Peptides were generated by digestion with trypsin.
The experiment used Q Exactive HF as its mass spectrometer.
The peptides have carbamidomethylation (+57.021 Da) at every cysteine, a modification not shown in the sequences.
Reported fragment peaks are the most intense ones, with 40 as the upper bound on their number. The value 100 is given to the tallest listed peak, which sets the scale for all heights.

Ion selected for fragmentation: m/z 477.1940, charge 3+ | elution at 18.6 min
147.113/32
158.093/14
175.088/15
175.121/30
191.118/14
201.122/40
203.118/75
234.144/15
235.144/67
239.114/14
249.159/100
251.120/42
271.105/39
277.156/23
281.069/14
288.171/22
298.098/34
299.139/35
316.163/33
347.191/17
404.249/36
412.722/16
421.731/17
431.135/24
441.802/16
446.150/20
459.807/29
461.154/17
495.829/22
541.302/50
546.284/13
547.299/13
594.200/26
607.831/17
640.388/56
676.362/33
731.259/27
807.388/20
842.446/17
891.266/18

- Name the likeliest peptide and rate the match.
  YLYVCHYCHD (confidence 99%)

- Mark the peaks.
  a2	249.159
y2	271.105
b2	277.156
y3	431.135
y6^2+	446.150
y4	594.200
y5	731.259

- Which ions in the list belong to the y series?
  y2, y3, y4, y5 and y6.

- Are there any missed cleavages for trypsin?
  No missed cleavages.